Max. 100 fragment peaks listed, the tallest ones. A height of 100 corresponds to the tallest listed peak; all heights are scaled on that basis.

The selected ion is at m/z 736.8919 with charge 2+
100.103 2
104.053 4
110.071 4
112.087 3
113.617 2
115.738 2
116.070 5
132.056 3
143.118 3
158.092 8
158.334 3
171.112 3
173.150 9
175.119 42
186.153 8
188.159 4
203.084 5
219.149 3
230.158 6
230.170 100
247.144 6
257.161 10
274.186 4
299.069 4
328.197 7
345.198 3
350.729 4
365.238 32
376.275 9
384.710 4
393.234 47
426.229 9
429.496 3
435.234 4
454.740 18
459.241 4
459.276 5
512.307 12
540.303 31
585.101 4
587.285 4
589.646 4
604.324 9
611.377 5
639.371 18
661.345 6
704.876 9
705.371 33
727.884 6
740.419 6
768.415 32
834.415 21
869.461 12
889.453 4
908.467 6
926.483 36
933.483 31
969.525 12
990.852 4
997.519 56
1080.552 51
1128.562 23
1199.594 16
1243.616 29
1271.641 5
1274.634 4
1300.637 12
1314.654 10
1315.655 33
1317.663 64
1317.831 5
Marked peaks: 175.119 (y1 +R), 274.186 (y2 +V), 604.324 (y6), 705.371 (y7 +T), 834.415 (y8 +E), 933.483 (y9 +V), 1080.552 (y10 +F), 393.234 (b1 +(tmt)-Y), 540.303 (b2 +F), 639.371 (b3 +V), 768.415 (b4 +E), 869.461 (b5 +T), 926.483 (b6 +G), 997.519 (b7 +A), 1128.562 (b8 +M), 1199.594 (b9 +A), 158.092 (y1-NH3), 257.161 (y2-NH3), 328.197 (y3-NH3), 459.241 (y4-NH3), 908.467 (b6-H2O), 365.238 (a1), 512.307 (a2), 611.377 (a3), 740.419 (a4), 969.525 (a7), 727.884 (parent-H2O^2+), 143.118 (AV-CO internal), 171.112 (AV internal), 203.084 (AM internal), 219.149 (FV-CO internal), 247.144 (FV internal), 104.053 (immonium M), 112.087 (immonium R-NH3), 230.170 (intact tag)
Peptide call: (tmt)-YFVETGAMAVR, 0.99
Chemical formula: C64[13C]4H106N15[15N]O18S
Matched intensity: 70%
Cleavages seen: 10 of 10
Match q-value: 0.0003
Protein match: T-complex protein 1 subunit alpha (TCP1, A0A8C0NFB2)
Residues: 299-309
Precursor neutral mass: 1471.769 Da
Order taken from the database: none

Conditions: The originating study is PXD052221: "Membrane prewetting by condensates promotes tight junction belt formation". The analysed material came from Canis lupus familiaris. Experimental condition: strain: MDCK-II. Protein cleavage by trypsin. The mass spectrometer used for acquisition was Orbitrap Fusion Lumos.